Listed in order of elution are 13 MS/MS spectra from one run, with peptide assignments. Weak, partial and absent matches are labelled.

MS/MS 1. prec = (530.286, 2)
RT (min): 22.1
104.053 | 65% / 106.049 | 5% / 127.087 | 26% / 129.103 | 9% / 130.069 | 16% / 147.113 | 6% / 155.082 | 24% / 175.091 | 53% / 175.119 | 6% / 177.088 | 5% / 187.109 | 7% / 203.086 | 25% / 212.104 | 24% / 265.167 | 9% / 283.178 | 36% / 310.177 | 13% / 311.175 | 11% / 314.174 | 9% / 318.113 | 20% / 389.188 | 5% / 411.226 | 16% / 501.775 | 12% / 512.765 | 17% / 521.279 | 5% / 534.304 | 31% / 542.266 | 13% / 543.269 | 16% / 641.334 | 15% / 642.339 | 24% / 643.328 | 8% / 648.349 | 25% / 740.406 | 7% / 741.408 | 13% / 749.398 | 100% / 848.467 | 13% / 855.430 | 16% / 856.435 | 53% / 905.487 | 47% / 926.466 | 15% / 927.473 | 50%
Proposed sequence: GPGVTNPYVR
Conf.: almost certain, 99%
Alternative assignments: none in contention
Peaks accounted for:
104.053 | 65% [?] / 106.049 | 5% [?] / 127.087 | 26% [a2] / 129.103 | 9% [?] / 130.069 | 16% [?] / 147.113 | 6% [?] / 155.082 | 24% [b2] / 175.091 | 53% [?] / 175.119 | 6% [y1] / 177.088 | 5% [?] / 187.109 | 7% [?] / 203.086 | 25% [?] / 212.104 | 24% [b3] / 265.167 | 9% [?] / 283.178 | 36% [a4] / 310.177 | 13% [?] / 311.175 | 11% [b4] / 314.174 | 9% [?] / 318.113 | 20% [?] / 389.188 | 5% [?] / 411.226 | 16% [?] / 501.775 | 12% [y9++] / 512.765 | 17% [?] / 521.279 | 5% [precursor-H2O++] / 534.304 | 31% [y4] / 542.266 | 13% [?] / 543.269 | 16% [?] / 641.334 | 15% [?] / 642.339 | 24% [?] / 643.328 | 8% [?] / 648.349 | 25% [y5] / 740.406 | 7% [?] / 741.408 | 13% [?] / 749.398 | 100% [y6] / 848.467 | 13% [y7] / 855.430 | 16% [?] / 856.435 | 53% [?] / 905.487 | 47% [y8] / 926.466 | 15% [?] / 927.473 | 50% [?]

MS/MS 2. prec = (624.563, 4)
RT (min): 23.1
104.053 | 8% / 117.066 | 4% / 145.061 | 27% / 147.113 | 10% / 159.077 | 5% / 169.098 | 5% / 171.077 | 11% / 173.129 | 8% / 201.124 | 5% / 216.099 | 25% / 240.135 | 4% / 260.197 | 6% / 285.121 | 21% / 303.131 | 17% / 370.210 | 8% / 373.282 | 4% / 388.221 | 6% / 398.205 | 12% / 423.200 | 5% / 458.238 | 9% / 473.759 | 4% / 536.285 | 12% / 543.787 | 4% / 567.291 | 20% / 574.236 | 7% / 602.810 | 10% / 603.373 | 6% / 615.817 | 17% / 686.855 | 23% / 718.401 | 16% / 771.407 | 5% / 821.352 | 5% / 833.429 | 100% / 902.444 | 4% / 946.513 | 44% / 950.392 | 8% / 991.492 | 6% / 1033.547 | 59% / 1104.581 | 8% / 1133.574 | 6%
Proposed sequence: ADVHIPEASAMPAAPAGHADEPAIR at M+1
Conf.: highly likely, 90%
Alternative assignments: none in contention
Peaks accounted for:
104.053 | 8% [imm. M] / 117.066 | 4% [?] / 145.061 | 27% [?] / 147.113 | 10% [?] / 159.077 | 5% [a2] / 169.098 | 5% [?] / 171.077 | 11% [?] / 173.129 | 8% [?] / 201.124 | 5% [?] / 216.099 | 25% [?] / 240.135 | 4% [internal-PAA] / 260.197 | 6% [?] / 285.121 | 21% [?] / 303.131 | 17% [?] / 370.210 | 8% [?] / 373.282 | 4% [?] / 388.221 | 6% [?] / 398.205 | 12% [?] / 423.200 | 5% [b4] / 458.238 | 9% [y14+++] / 473.759 | 4% [?] / 536.285 | 12% [b5] / 543.787 | 4% [?] / 567.291 | 20% [y11++] / 574.236 | 7% [?] / 602.810 | 10% [y12++] / 603.373 | 6% [?] / 615.817 | 17% [?] / 686.855 | 23% [y14++] / 718.401 | 16% [?] / 771.407 | 5% [y7] / 821.352 | 5% [?] / 833.429 | 100% [?] / 902.444 | 4% [b9-H2O] / 946.513 | 44% [?] / 950.392 | 8% [?] / 991.492 | 6% [b10] / 1033.547 | 59% [?] / 1104.581 | 8% [?] / 1133.574 | 6% [y11]

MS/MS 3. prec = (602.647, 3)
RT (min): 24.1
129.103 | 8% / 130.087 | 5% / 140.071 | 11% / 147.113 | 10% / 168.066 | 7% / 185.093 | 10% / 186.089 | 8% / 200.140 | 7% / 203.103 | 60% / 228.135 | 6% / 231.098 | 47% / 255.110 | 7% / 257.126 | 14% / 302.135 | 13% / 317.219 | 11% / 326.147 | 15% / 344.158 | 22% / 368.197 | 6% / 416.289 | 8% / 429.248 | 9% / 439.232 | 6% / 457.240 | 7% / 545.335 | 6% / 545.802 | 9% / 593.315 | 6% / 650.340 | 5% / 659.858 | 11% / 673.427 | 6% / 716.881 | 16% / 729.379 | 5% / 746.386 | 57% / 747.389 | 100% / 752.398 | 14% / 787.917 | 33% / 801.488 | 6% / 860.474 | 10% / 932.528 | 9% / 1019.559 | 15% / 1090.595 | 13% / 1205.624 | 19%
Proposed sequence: TEAANLDASMQKEVGIK at M+1
Conf.: almost certain, 99%
Alternative assignments: none in contention
Peaks accounted for:
129.103 | 8% [y1-H2O] / 130.087 | 5% [y1-NH3] / 140.071 | 11% [?] / 147.113 | 10% [y1] / 168.066 | 7% [?] / 185.093 | 10% [?] / 186.089 | 8% [internal-AN] / 200.140 | 7% [internal-NL-CO] / 203.103 | 60% [a2] / 228.135 | 6% [internal-NL] / 231.098 | 47% [b2] / 255.110 | 7% [?] / 257.126 | 14% [internal-AAN] / 302.135 | 13% [b3] / 317.219 | 11% [y3] / 326.147 | 15% [?] / 344.158 | 22% [?] / 368.197 | 6% [?] / 416.289 | 8% [y4] / 429.248 | 9% [?] / 439.232 | 6% [?] / 457.240 | 7% [?] / 545.335 | 6% [y5] / 545.802 | 9% [y10++] / 593.315 | 6% [?] / 650.340 | 5% [?] / 659.858 | 11% [y12++] / 673.427 | 6% [y6] / 716.881 | 16% [y13++] / 729.379 | 5% [?] / 746.386 | 57% [?] / 747.389 | 100% [?] / 752.398 | 14% [y14++] / 787.917 | 33% [y15++] / 801.488 | 6% [y7] / 860.474 | 10% [?] / 932.528 | 9% [y8] / 1019.559 | 15% [y9] / 1090.595 | 13% [y10] / 1205.624 | 19% [y11]

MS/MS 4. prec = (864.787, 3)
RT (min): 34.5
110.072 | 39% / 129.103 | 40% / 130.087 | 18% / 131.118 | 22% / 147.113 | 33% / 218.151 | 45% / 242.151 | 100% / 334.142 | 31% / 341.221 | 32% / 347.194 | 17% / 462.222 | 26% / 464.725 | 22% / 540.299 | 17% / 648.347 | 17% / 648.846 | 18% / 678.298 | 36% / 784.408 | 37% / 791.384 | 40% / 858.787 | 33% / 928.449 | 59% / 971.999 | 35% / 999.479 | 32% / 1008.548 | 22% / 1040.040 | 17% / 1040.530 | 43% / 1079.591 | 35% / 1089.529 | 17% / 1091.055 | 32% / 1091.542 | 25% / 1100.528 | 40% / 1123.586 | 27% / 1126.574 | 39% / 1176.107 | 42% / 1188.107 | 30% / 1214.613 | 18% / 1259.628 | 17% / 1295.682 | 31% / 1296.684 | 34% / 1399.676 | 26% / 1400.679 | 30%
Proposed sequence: LQVATHSASLALGELTAHLTDDEAK at M+1
Conf.: almost certain, 99%
Alternative assignments: none in contention
Peaks accounted for:
110.072 | 39% [imm. H] / 129.103 | 40% [y1-H2O] / 130.087 | 18% [y1-NH3] / 131.118 | 22% [?] / 147.113 | 33% [y1] / 218.151 | 45% [y2] / 242.151 | 100% [b2] / 334.142 | 31% [?] / 341.221 | 32% [b3] / 347.194 | 17% [y3] / 462.222 | 26% [y4] / 464.725 | 22% [y8++] / 540.299 | 17% [b11++] / 648.347 | 17% [?] / 648.846 | 18% [?] / 678.298 | 36% [y6] / 784.408 | 37% [?] / 791.384 | 40% [y7] / 858.787 | 33% [?] / 928.449 | 59% [y8] / 971.999 | 35% [?] / 999.479 | 32% [y9] / 1008.548 | 22% [b10] / 1040.040 | 17% [?] / 1040.530 | 43% [?] / 1079.591 | 35% [b11] / 1089.529 | 17% [?] / 1091.055 | 32% [?] / 1091.542 | 25% [?] / 1100.528 | 40% [y10] / 1123.586 | 27% [?] / 1126.574 | 39% [?] / 1176.107 | 42% [?] / 1188.107 | 30% [?] / 1214.613 | 18% [b24-NH3++] / 1259.628 | 17% [?] / 1295.682 | 31% [?] / 1296.684 | 34% [?] / 1399.676 | 26% [y13] / 1400.679 | 30% [y13 isotope]

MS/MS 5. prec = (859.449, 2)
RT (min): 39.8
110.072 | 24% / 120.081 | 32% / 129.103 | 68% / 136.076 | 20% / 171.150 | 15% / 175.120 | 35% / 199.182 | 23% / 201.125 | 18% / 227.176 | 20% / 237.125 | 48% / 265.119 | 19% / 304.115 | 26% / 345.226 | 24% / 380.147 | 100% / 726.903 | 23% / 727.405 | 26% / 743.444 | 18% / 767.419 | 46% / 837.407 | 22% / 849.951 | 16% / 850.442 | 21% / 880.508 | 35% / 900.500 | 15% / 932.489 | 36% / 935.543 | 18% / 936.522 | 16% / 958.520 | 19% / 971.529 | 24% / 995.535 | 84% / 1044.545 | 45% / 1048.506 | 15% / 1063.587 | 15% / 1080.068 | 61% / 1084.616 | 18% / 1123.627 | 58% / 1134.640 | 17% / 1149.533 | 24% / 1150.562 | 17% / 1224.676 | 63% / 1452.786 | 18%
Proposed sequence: TYDLTKDIFQFGIR at M+1
Conf.: highly likely, 90%
Alternative assignments: none in contention
Peaks accounted for:
110.072 | 24% [?] / 120.081 | 32% [imm. F] / 129.103 | 68% [?] / 136.076 | 20% [imm. Y] / 171.150 | 15% [?] / 175.120 | 35% [y1] / 199.182 | 23% [?] / 201.125 | 18% [?] / 227.176 | 20% [?] / 237.125 | 48% [a2] / 265.119 | 19% [b2] / 304.115 | 26% [?] / 345.226 | 24% [y3] / 380.147 | 100% [b3] / 726.903 | 23% [y12++] / 727.405 | 26% [y12++ isotope] / 743.444 | 18% [?] / 767.419 | 46% [y6] / 837.407 | 22% [b7] / 849.951 | 16% [precursor-H2O++] / 850.442 | 21% [precursor-NH3++] / 880.508 | 35% [y7] / 900.500 | 15% [?] / 932.489 | 36% [?] / 935.543 | 18% [?] / 936.522 | 16% [?] / 958.520 | 19% [?] / 971.529 | 24% [?] / 995.535 | 84% [y8] / 1044.545 | 45% [?] / 1048.506 | 15% [?] / 1063.587 | 15% [?] / 1080.068 | 61% [?] / 1084.616 | 18% [?] / 1123.627 | 58% [y9] / 1134.640 | 17% [?] / 1149.533 | 24% [?] / 1150.562 | 17% [?] / 1224.676 | 63% [y10] / 1452.786 | 18% [y12]

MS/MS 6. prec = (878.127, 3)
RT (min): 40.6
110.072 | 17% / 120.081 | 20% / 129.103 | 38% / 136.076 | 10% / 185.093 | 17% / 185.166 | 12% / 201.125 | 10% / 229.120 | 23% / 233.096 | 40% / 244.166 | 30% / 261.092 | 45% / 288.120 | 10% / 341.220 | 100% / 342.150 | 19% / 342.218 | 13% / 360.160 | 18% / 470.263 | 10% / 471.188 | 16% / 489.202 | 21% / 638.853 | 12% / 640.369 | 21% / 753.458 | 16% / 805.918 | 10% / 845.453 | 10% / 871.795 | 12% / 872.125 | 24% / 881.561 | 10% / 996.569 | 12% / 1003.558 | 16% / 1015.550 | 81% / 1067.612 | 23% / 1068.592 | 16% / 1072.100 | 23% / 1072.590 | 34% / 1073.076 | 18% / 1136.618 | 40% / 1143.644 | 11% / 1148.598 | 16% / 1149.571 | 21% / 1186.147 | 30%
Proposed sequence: EMVELPMRYPELFDKLGIEPPK at M+1
Conf.: almost certain, 99%
Alternative assignments: none in contention
Peaks accounted for:
110.072 | 17% [?] / 120.081 | 20% [imm. F] / 129.103 | 38% [y1-H2O] / 136.076 | 10% [imm. Y] / 185.093 | 17% [?] / 185.166 | 12% [?] / 201.125 | 10% [internal-VE-CO] / 229.120 | 23% [internal-VE] / 233.096 | 40% [a2] / 244.166 | 30% [y2] / 261.092 | 45% [b2] / 288.120 | 10% [?] / 341.220 | 100% [y3] / 342.150 | 19% [b3-H2O] / 342.218 | 13% [?] / 360.160 | 18% [b3] / 470.263 | 10% [y4] / 471.188 | 16% [b4-H2O] / 489.202 | 21% [b4] / 638.853 | 12% [?] / 640.369 | 21% [y6] / 753.458 | 16% [y7] / 805.918 | 10% [?] / 845.453 | 10% [?] / 871.795 | 12% [precursor-H2O+++] / 872.125 | 24% [precursor-NH3+++] / 881.561 | 10% [y8] / 996.569 | 12% [y9] / 1003.558 | 16% [?] / 1015.550 | 81% [y17++] / 1067.612 | 23% [?] / 1068.592 | 16% [?] / 1072.100 | 23% [y18++] / 1072.590 | 34% [?] / 1073.076 | 18% [?] / 1136.618 | 40% [y19++] / 1143.644 | 11% [y10] / 1148.598 | 16% [?] / 1149.571 | 21% [?] / 1186.147 | 30% [y20++]

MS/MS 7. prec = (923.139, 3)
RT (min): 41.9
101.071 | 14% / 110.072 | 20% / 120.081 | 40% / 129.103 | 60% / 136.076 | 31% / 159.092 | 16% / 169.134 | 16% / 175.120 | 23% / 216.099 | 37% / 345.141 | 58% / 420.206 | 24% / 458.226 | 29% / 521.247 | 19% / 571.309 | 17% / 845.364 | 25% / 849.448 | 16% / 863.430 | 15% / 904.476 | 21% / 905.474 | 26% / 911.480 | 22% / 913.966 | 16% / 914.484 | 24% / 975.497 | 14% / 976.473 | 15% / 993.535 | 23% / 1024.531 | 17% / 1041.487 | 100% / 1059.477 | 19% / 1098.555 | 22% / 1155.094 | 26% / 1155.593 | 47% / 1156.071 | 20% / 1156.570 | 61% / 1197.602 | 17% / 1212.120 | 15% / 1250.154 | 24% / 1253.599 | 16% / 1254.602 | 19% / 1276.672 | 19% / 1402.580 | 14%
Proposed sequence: SQEILMILNKHDFGVPVYFDGMGR at M+1
Conf.: highly likely, 90%
Alternative assignments: none in contention
Peaks accounted for:
101.071 | 14% [imm. Q] / 110.072 | 20% [imm. H] / 120.081 | 40% [imm. F] / 129.103 | 60% [?] / 136.076 | 31% [imm. Y] / 159.092 | 16% [?] / 169.134 | 16% [?] / 175.120 | 23% [y1] / 216.099 | 37% [b2] / 345.141 | 58% [b3] / 420.206 | 24% [y4] / 458.226 | 29% [b4] / 521.247 | 19% [y9++] / 571.309 | 17% [b5] / 845.364 | 25% [y7] / 849.448 | 16% [?] / 863.430 | 15% [?] / 904.476 | 21% [?] / 905.474 | 26% [?] / 911.480 | 22% [?] / 913.966 | 16% [?] / 914.484 | 24% [?] / 975.497 | 14% [?] / 976.473 | 15% [y17++] / 993.535 | 23% [?] / 1024.531 | 17% [?] / 1041.487 | 100% [y9] / 1059.477 | 19% [?] / 1098.555 | 22% [y19++] / 1155.094 | 26% [y20++] / 1155.593 | 47% [y20++ isotope] / 1156.071 | 20% [?] / 1156.570 | 61% [?] / 1197.602 | 17% [?] / 1212.120 | 15% [?] / 1250.154 | 24% [?] / 1253.599 | 16% [?] / 1254.602 | 19% [?] / 1276.672 | 19% [?] / 1402.580 | 14% [?]

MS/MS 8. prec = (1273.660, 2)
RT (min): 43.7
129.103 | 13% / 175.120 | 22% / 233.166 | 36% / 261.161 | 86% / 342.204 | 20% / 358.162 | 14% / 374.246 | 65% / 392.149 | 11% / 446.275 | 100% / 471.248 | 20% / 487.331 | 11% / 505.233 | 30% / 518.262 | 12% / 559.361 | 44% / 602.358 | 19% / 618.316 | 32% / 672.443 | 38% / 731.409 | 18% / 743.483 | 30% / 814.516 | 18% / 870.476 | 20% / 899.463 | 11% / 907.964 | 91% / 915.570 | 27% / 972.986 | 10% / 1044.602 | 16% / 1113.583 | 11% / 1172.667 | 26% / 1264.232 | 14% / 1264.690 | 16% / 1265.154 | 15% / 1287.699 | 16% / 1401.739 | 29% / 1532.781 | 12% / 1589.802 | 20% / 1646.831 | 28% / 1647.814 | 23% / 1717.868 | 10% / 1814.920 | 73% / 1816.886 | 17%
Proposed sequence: FIILDEPAGGMNDQETAALIGTIR at M+1
Conf.: almost certain, 99%
Alternative assignments: none in contention
Peaks accounted for:
129.103 | 13% [?] / 175.120 | 22% [y1] / 233.166 | 36% [a2] / 261.161 | 86% [b2] / 342.204 | 20% [internal-ILD] / 358.162 | 14% [internal-LDE] / 374.246 | 65% [b3] / 392.149 | 11% [?] / 446.275 | 100% [y4] / 471.248 | 20% [internal-ILDE] / 487.331 | 11% [b4] / 505.233 | 30% [?] / 518.262 | 12% [?] / 559.361 | 44% [y5] / 602.358 | 19% [b5] / 618.316 | 32% [?] / 672.443 | 38% [y6] / 731.409 | 18% [b6] / 743.483 | 30% [y7] / 814.516 | 18% [y8] / 870.476 | 20% [?] / 899.463 | 11% [?] / 907.964 | 91% [y18++] / 915.570 | 27% [y9] / 972.986 | 10% [?] / 1044.602 | 16% [y10] / 1113.583 | 11% [?] / 1172.667 | 26% [y11] / 1264.232 | 14% [?] / 1264.690 | 16% [?] / 1265.154 | 15% [?] / 1287.699 | 16% [y12] / 1401.739 | 29% [y13] / 1532.781 | 12% [y14] / 1589.802 | 20% [y15] / 1646.831 | 28% [y16] / 1647.814 | 23% [?] / 1717.868 | 10% [y17] / 1814.920 | 73% [y18] / 1816.886 | 17% [?]

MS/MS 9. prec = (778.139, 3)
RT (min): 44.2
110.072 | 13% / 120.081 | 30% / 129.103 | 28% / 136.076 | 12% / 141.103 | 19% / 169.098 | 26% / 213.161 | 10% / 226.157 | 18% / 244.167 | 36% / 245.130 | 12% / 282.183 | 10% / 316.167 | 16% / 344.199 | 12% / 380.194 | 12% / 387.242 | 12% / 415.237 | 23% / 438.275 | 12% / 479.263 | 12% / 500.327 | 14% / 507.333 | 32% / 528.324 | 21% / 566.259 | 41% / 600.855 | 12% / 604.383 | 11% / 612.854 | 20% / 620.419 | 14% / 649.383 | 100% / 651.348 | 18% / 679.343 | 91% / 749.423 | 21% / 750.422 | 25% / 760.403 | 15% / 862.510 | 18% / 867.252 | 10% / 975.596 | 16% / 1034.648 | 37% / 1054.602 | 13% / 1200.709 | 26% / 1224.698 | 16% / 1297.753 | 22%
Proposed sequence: APFVLPKPALPPQLISYALAPK at M+1
Conf.: highly likely, 90%
Alternative assignments: none in contention
Peaks accounted for:
110.072 | 13% [?] / 120.081 | 30% [imm. F] / 129.103 | 28% [y1-H2O] / 136.076 | 12% [imm. Y] / 141.103 | 19% [a2] / 169.098 | 26% [b2] / 213.161 | 10% [internal-VL] / 226.157 | 18% [y2-H2O] / 244.167 | 36% [y2] / 245.130 | 12% [internal-PF] / 282.183 | 10% [internal-PAL] / 316.167 | 16% [b3] / 344.199 | 12% [internal-PFV] / 380.194 | 12% [?] / 387.242 | 12% [a4] / 415.237 | 23% [b4] / 438.275 | 12% [?] / 479.263 | 12% [?] / 500.327 | 14% [a5] / 507.333 | 32% [internal-PKPAL] / 528.324 | 21% [b5] / 566.259 | 41% [?] / 600.855 | 12% [y11++] / 604.383 | 11% [internal-PKPALP] / 612.854 | 20% [?] / 620.419 | 14% [?] / 649.383 | 100% [y12++] / 651.348 | 18% [?] / 679.343 | 91% [?] / 749.423 | 21% [y7] / 750.422 | 25% [y7 isotope] / 760.403 | 15% [?] / 862.510 | 18% [y8] / 867.252 | 10% [?] / 975.596 | 16% [y9] / 1034.648 | 37% [b10] / 1054.602 | 13% [?] / 1200.709 | 26% [y11] / 1224.698 | 16% [?] / 1297.753 | 22% [y12]

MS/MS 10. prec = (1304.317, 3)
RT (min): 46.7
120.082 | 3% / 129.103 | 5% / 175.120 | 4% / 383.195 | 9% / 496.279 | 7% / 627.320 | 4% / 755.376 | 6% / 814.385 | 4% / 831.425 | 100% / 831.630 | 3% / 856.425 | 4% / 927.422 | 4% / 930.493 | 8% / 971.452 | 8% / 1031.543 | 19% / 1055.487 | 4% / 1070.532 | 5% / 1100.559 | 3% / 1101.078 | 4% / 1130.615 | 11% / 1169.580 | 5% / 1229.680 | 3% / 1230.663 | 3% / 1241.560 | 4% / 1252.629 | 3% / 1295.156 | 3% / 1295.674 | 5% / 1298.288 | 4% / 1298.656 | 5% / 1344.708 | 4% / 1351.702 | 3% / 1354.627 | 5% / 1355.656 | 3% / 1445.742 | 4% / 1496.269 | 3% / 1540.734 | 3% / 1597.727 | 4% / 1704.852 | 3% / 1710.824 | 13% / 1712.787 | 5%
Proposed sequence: FADVDEHIQGEIDAGIPVGEIMQTDVVTVPPSMMLR at M+1
Conf.: highly likely, 90%
Alternative assignments: none in contention
Peaks accounted for:
120.082 | 3% [imm. F] / 129.103 | 5% [?] / 175.120 | 4% [y1] / 383.195 | 9% [internal-PVGE] / 496.279 | 7% [internal-PVGEI] / 627.320 | 4% [internal-PVGEIM] / 755.376 | 6% [?] / 814.385 | 4% [y7-NH3] / 831.425 | 100% [y7] / 831.630 | 3% [?] / 856.425 | 4% [?] / 927.422 | 4% [b8] / 930.493 | 8% [y8] / 971.452 | 8% [?] / 1031.543 | 19% [y9] / 1055.487 | 4% [b9] / 1070.532 | 5% [?] / 1100.559 | 3% [y20++] / 1101.078 | 4% [?] / 1130.615 | 11% [y10] / 1169.580 | 5% [?] / 1229.680 | 3% [y11] / 1230.663 | 3% [?] / 1241.560 | 4% [b11] / 1252.629 | 3% [?] / 1295.156 | 3% [?] / 1295.674 | 5% [?] / 1298.288 | 4% [precursor-NH3+++] / 1298.656 | 5% [?] / 1344.708 | 4% [y12] / 1351.702 | 3% [?] / 1354.627 | 5% [b12] / 1355.656 | 3% [?] / 1445.742 | 4% [y13] / 1496.269 | 3% [?] / 1540.734 | 3% [?] / 1597.727 | 4% [b15] / 1704.852 | 3% [y15] / 1710.824 | 13% [b16] / 1712.787 | 5% [?]

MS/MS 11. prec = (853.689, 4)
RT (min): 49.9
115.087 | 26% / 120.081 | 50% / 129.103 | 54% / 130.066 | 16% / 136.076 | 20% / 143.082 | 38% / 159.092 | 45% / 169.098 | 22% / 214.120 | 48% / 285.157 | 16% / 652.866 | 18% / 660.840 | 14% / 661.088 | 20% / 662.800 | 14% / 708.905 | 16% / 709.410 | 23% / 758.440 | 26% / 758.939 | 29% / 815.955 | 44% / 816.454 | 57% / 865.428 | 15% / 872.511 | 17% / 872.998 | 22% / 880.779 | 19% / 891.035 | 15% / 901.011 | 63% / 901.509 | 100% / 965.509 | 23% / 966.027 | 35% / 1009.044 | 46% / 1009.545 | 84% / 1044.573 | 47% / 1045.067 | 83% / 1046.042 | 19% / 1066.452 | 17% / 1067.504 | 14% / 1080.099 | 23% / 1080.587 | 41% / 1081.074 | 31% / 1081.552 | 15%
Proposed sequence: FGM(ox)GDDRVATWAASEGIDVLGRLPFSLEAASR at M+1
Conf.: more likely than not, 80%
Alternative assignments: FGMGDDRVATW(ox)AASEGIDVLGRLPFSLEAASR at M+1 (less likely, 10%)
The fragments leave the site open.
Peaks accounted for (best match):
115.087 | 26% [?] / 120.081 | 50% [imm. F] / 129.103 | 54% [?] / 130.066 | 16% [?] / 136.076 | 20% [?] / 143.082 | 38% [?] / 159.092 | 45% [imm. W] / 169.098 | 22% [?] / 214.120 | 48% [?] / 285.157 | 16% [?] / 652.866 | 18% [?] / 660.840 | 14% [?] / 661.088 | 20% [?] / 662.800 | 14% [?] / 708.905 | 16% [y13++] / 709.410 | 23% [y13++ isotope] / 758.440 | 26% [y14++] / 758.939 | 29% [y14++ isotope] / 815.955 | 44% [y15++] / 816.454 | 57% [y15++ isotope] / 865.428 | 15% [?] / 872.511 | 17% [y16++] / 872.998 | 22% [?] / 880.779 | 19% [?] / 891.035 | 15% [?] / 901.011 | 63% [y17++] / 901.509 | 100% [y17++ isotope] / 965.509 | 23% [y18++] / 966.027 | 35% [?] / 1009.044 | 46% [y19++] / 1009.545 | 84% [y19++ isotope] / 1044.573 | 47% [y20++] / 1045.067 | 83% [y20++ isotope] / 1046.042 | 19% [?] / 1066.452 | 17% [b10] / 1067.504 | 14% [?] / 1080.099 | 23% [y21++] / 1080.587 | 41% [?] / 1081.074 | 31% [?] / 1081.552 | 15% [?]

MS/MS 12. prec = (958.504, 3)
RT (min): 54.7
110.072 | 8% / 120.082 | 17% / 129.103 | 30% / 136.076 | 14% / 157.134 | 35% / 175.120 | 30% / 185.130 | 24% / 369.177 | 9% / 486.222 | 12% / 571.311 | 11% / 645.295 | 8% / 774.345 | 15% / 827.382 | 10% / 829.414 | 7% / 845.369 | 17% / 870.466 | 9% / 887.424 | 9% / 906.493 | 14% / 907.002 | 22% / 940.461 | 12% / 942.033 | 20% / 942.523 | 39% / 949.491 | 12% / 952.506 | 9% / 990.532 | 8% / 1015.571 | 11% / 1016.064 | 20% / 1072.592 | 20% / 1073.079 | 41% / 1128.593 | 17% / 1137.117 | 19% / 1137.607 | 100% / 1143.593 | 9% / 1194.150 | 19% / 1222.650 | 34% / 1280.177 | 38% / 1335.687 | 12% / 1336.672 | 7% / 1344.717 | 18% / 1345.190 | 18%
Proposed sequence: ALEDGIEN(deam)FAGVVLVISHDRWFLDR at M+1
Conf.: highly likely, 90%
Alternative assignments: none in contention
Peaks accounted for:
110.072 | 8% [imm. H] / 120.082 | 17% [imm. F] / 129.103 | 30% [?] / 136.076 | 14% [?] / 157.134 | 35% [a2] / 175.120 | 30% [y1] / 185.130 | 24% [b2] / 369.177 | 9% [?] / 486.222 | 12% [b5] / 571.311 | 11% [?] / 645.295 | 8% [?] / 774.345 | 15% [?] / 827.382 | 10% [?] / 829.414 | 7% [?] / 845.369 | 17% [?] / 870.466 | 9% [?] / 887.424 | 9% [?] / 906.493 | 14% [y15++] / 907.002 | 22% [y15++ isotope] / 940.461 | 12% [?] / 942.033 | 20% [y16++] / 942.523 | 39% [?] / 949.491 | 12% [?] / 952.506 | 9% [precursor-NH3+++] / 990.532 | 8% [?] / 1015.571 | 11% [y17++] / 1016.064 | 20% [y17++ isotope] / 1072.592 | 20% [?] / 1073.079 | 41% [y18++] / 1128.593 | 17% [y19-H2O++] / 1137.117 | 19% [?] / 1137.607 | 100% [y19++] / 1143.593 | 9% [?] / 1194.150 | 19% [y20++] / 1222.650 | 34% [y21++] / 1280.177 | 38% [y22++] / 1335.687 | 12% [y23-H2O++] / 1336.672 | 7% [?] / 1344.717 | 18% [y10] / 1345.190 | 18% [?]

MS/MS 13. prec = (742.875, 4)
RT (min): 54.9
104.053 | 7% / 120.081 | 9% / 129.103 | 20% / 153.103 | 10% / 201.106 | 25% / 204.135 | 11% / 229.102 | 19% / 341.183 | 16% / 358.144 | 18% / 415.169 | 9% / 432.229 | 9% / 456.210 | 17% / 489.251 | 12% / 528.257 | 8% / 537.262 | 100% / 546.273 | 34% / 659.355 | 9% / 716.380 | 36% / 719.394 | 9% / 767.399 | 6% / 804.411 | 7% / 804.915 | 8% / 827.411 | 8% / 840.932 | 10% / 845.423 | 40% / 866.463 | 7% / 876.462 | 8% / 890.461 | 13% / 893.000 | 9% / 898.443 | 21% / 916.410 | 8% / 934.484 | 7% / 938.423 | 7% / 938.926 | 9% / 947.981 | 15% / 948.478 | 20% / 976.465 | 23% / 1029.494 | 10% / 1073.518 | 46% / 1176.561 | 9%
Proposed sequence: DPKDPFSEIFKVFGMGVPMEGLGGPMGK at M+1
Conf.: almost certain, 99%
Alternative assignments: none in contention
Peaks accounted for:
104.053 | 7% [imm. M] / 120.081 | 9% [imm. F] / 129.103 | 20% [y1-H2O] / 153.103 | 10% [?] / 201.106 | 25% [internal-PM-CO] / 204.135 | 11% [y2] / 229.102 | 19% [internal-PM] / 341.183 | 16% [b3] / 358.144 | 18% [internal-PME] / 415.169 | 9% [internal-PMEG] / 432.229 | 9% [y4] / 456.210 | 17% [b4] / 489.251 | 12% [y5] / 528.257 | 8% [y11-H2O++] / 537.262 | 100% [y11++] / 546.273 | 34% [y6] / 659.355 | 9% [y7] / 716.380 | 36% [y8] / 719.394 | 9% [?] / 767.399 | 6% [?] / 804.411 | 7% [b14++] / 804.915 | 8% [b14++ isotope] / 827.411 | 8% [y9-H2O] / 840.932 | 10% [?] / 845.423 | 40% [y9] / 866.463 | 7% [?] / 876.462 | 8% [?] / 890.461 | 13% [?] / 893.000 | 9% [?] / 898.443 | 21% [b16++] / 916.410 | 8% [b8] / 934.484 | 7% [?] / 938.423 | 7% [?] / 938.926 | 9% [?] / 947.981 | 15% [b17++] / 948.478 | 20% [b17++ isotope] / 976.465 | 23% [y10] / 1029.494 | 10% [b9] / 1073.518 | 46% [y11] / 1176.561 | 9% [b10]

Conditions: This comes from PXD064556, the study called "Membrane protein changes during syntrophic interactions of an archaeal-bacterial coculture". The study's record names Nitratidesulfovibrio vulgaris str. Hildenborough and Methanococcus maripaludis S2. Experimental condition: material: whole cells; medium: CCMA medium, anaerobic, 37 °C; time: stationary phase. Peptides were produced with trypsin as the protease. Acquisition details: instrument Orbitrap Exploris 480, fragmentation HCD.